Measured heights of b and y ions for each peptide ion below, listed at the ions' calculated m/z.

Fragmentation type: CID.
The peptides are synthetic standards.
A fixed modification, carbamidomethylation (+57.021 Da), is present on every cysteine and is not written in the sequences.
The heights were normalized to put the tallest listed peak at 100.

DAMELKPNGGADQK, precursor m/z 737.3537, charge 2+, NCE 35
[1327.5947,4] [b13]
[1287.6361,1] [y12]
[1199.5361,55] [b12]
[1156.5957,5] [y11]
[1084.5092,4] [b11]
[1027.5531,17] [y10]
[1013.4720,3] [b10]
[956.4506,1] [b9]
[914.4690,31] [y9]
[899.4291,2] [b8]
[786.3741,100] [y8]
[689.3213,3] [y7]
[688.3334,3] [b6]
[679.8403,29] [y13 2+]
[664.3010,1] [b13 2+]
[644.3217,11] [y12 2+]
[600.2717,1] [b12 2+]
[578.8015,4] [y11 2+]
[575.2784,5] [y6]
[560.2385,18] [b5]
[518.2569,2] [y5]
[514.2802,5] [y10 2+]
[507.2397,1] [b10 2+]
[461.2354,1] [y4]
[457.7382,2] [y9 2+]
[450.2182,1] [b8 2+]
[447.1544,18] [b4]
[393.6907,1] [y8 2+]
[393.1967,1] [b7 2+]
[390.1983,2] [y3]
[345.1643,1] [y7 2+]
[318.1118,6] [b3]
[275.1714,14] [y2]

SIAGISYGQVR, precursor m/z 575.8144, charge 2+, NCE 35
[976.5098,5] [b10]
[950.5054,28] [y9]
[879.4683,19] [y8]
[877.4414,4] [b9]
[822.4468,8] [y7]
[749.3828,2] [b8]
[709.3628,100] [y6]
[692.3614,6] [b7]
[622.3307,25] [y5]
[532.2984,1] [y10 2+]
[529.2980,8] [b6]
[475.7563,36] [y9 2+]
[459.2674,27] [y4]
[442.2660,20] [b5]
[440.2378,1] [y8 2+]
[411.7271,1] [y7 2+]
[402.2459,5] [y3]
[355.1850,1] [y6 2+]
[329.1819,8] [b4]
[274.1874,5] [y2]
[272.1605,5] [b3]
[201.1234,7] [b2]
[175.1190,2] [y1]

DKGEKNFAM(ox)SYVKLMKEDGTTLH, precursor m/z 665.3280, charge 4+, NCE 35
[1627.8148,1] [b14]
[1621.8254,1] [y14]
[1514.7308,1] [b13]
[1386.6359,1] [b12]
[1371.7301,1] [y12]
[1287.5674,1] [b11]
[1272.6616,1] [y11]
[1195.5720,1] [b21 2+]
[1179.5770,1] [y20 2+]
[1144.5667,2] [y10]
[1124.5040,1] [b10]
[1094.5243,1] [b19 2+]
[1066.0135,2] [b18 2+]
[1051.0083,2] [y18 2+]
[1037.4720,2] [b9]
[1031.4827,2] [y9]
[1008.5001,2] [b17 2+]
[993.9868,1] [y17 2+]
[943.9788,3] [b16 2+]
[920.4526,5] [y16 2+]
[900.4421,4] [y8]
[890.4366,4] [b8]
[884.9340,18] [y15 2+]
[879.9313,8] [b15 2+]
[848.4260,5] [y22 3+]
[819.3995,5] [b7]
[814.4111,7] [b14 2+]
[811.4163,13] [y14 2+]
[805.7276,75] [y21 3+]
[797.3837,6] [b21 3+]
[786.7205,10] [y20 3+]
[772.3472,12] [y7]
[767.9003,4] [y13 2+]
[757.8690,4] [b13 2+]
[743.7062,14] [y19 3+]
[711.0115,8] [b18 3+]
[693.8215,5] [b12 2+]
[686.3687,15] [y12 2+]
[672.6691,6] [b17 3+]
[644.2874,6] [b11 2+]
[643.3046,10] [y6]
[636.8345,100] [y11 2+]
[629.6550,5] [b16 3+]
[590.2918,6] [y15 3+]
[572.7870,6] [y10 2+]
[562.7557,2] [b10 2+]
[558.2882,3] [b5]
[543.2765,2] [b14 3+]
[541.2800,3] [y14 3+]
[528.2776,10] [y5]
[519.2397,2] [b9 2+]
[516.2449,3] [y9 2+]
[512.2693,2] [y13 3+]
[505.5818,1] [b13 3+]
[471.2562,2] [y4]
[457.9149,1] [y12 3+]
[450.7247,2] [y8 2+]
[445.7220,3] [b8 2+]
[430.1932,6] [b4]
[410.2034,1] [b7 2+]
[386.6772,1] [y7 2+]
[382.1938,1] [y10 3+]
[375.5062,1] [b10 3+]
[370.2085,2] [y3]
[346.4955,1] [b9 3+]
[344.4991,1] [y9 3+]
[336.6692,1] [b6 2+]
[322.1559,1] [y6 2+]
[301.1506,1] [b3]
[297.4837,1] [b8 3+]
[269.1608,1] [y2]
[264.6425,1] [y5 2+]
[244.1292,2] [b2]
[236.1317,1] [y4 2+]

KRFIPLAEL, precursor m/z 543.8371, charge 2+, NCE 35
[958.5720,1] [y8]
[955.5724,4] [b8]
[826.5298,26] [b7]
[802.4709,1] [y7]
[755.4927,15] [b6]
[655.4025,1] [y6]
[642.4086,2] [b5]
[545.3558,1] [b4]
[542.3184,1] [y5]
[478.2898,100] [b8 2+]
[445.2657,2] [y4]
[432.2718,3] [b3]
[413.7685,14] [b7 2+]
[378.2500,2] [b6 2+]
[332.1816,3] [y3]
[321.7079,1] [b5 2+]
[285.2033,1] [b2]
[273.1815,1] [b4 2+]
[261.1445,3] [y2]

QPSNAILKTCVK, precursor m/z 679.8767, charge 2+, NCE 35
[1230.6875,11] [y11]
[1212.6405,20] [b11]
[1133.6348,28] [y10]
[1113.5721,5] [b10]
[1046.6027,10] [y9]
[953.5414,7] [b9]
[932.5598,17] [y8]
[861.5226,48] [y7]
[852.4938,18] [b8]
[748.4386,85] [y6]
[724.3988,15] [b7]
[635.3545,79] [y5]
[615.8474,82] [y11 2+]
[611.3148,19] [b6]
[606.8239,36] [b11 2+]
[567.3210,100] [y10 2+]
[557.2897,7] [b10 2+]
[523.8050,11] [y9 2+]
[507.2596,94] [y4]
[498.2307,9] [b5]
[477.2744,3] [b9 2+]
[431.2650,3] [y7 2+]
[427.1936,5] [b4]
[406.2119,25] [y3]
[374.7229,2] [y6 2+]
[313.1506,2] [b3]
[246.1812,8] [y2]
[226.1186,7] [b2]

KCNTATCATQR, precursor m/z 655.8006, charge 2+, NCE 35
[1182.4990,100] [y10]
[1136.4823,16] [b10]
[1022.4684,86] [y9]
[1008.4237,23] [b9]
[908.4254,14] [y8]
[836.3389,25] [b7]
[807.3777,52] [y7]
[736.3406,55] [y6]
[676.3083,46] [b6]
[635.2930,87] [y5]
[591.7532,87] [y10 2+]
[568.7448,17] [b10 2+]
[504.2235,13] [b4]
[475.2623,24] [y4]
[404.2252,11] [y3]
[404.1925,11] [y7 2+]
[318.1501,12] [y5 2+]
[303.1775,6] [y2]
[289.1329,10] [b2]

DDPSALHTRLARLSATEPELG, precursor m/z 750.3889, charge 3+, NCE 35
[1412.7856,1] [y13]
[1256.6844,1] [y12]
[1177.5961,1] [b11]
[1143.6005,1] [y11]
[1106.5588,1] [b10]
[1087.5636,1] [b20 2+]
[1072.5634,1] [y10]
[1067.5662,1] [y20 2+]
[1031.0216,100] [b19 2+]
[1010.0527,3] [y19 2+]
[993.4749,1] [b9]
[966.5003,1] [b18 2+]
[961.5264,1] [y18 2+]
[918.0103,61] [y17 2+]
[917.9739,61] [b17 2+]
[916.4622,12] [y9]
[882.4918,1] [y16 2+]
[853.4526,5] [b16 2+]
[837.3737,1] [b8]
[825.9497,1] [y15 2+]
[803.3781,10] [y8]
[802.9288,10] [b15 2+]
[757.4203,1] [y14 2+]
[736.3260,1] [b7]
[716.3461,5] [y7]
[645.3090,4] [y6]
[599.2672,1] [b6]
[589.3016,1] [b11 2+]
[572.3038,1] [y11 2+]
[553.7831,1] [b10 2+]
[544.2613,1] [y5]
[536.7853,1] [y10 2+]
[497.2411,1] [b9 2+]
[486.1831,1] [b5]
[419.1905,1] [b8 2+]
[415.2187,8] [y4]
[415.1460,8] [b4]
[328.1139,1] [b3]
[318.1660,1] [y3]
[231.0612,1] [b2]

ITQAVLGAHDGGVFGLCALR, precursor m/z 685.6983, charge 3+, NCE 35
[1696.8475,1] [b17]
[1536.8169,1] [b16]
[1429.7004,1] [y14]
[1423.7328,1] [b15]
[1372.6791,1] [y13]
[1366.7114,3] [b14]
[1301.6420,1] [y12]
[1219.6429,41] [b13]
[1164.5830,4] [y11]
[1120.5746,18] [b12]
[1063.5531,2] [b11]
[1049.5560,4] [y10]
[1006.5316,2] [b10]
[992.5346,4] [y9]
[971.5018,18] [y19 2+]
[940.9880,48] [b19 2+]
[935.5131,9] [y8]
[920.9780,73] [y18 2+]
[891.5047,10] [b9]
[884.4460,39] [b18 2+]
[856.9487,68] [y17 2+]
[848.9274,19] [b17 2+]
[836.4447,100] [y7]
[821.4301,42] [y16 2+]
[771.8959,77] [y15 2+]
[768.9121,48] [b16 2+]
[754.4457,5] [b8]
[715.3539,82] [y14 2+]
[712.3701,35] [b15 2+]
[689.3763,16] [y6]
[651.3246,22] [y12 2+]
[632.3549,34] [y5]
[626.3872,22] [b6]
[610.3251,71] [b13 2+]
[582.7952,7] [y11 2+]
[560.7909,16] [b12 2+]
[532.2802,5] [b11 2+]
[525.2817,5] [y10 2+]
[519.2708,48] [y4]
[513.3031,19] [b5]
[503.7694,6] [b10 2+]
[496.7709,5] [y9 2+]
[468.2602,7] [y8 2+]
[446.2560,3] [b9 2+]
[418.7260,70] [y7 2+]
[414.2347,7] [b4]
[359.2401,12] [y3]
[345.1918,4] [y6 2+]
[343.1976,4] [b3]
[316.6811,5] [y5 2+]
[288.2030,11] [y2]
[260.1390,1] [y4 2+]
[215.1390,2] [b2]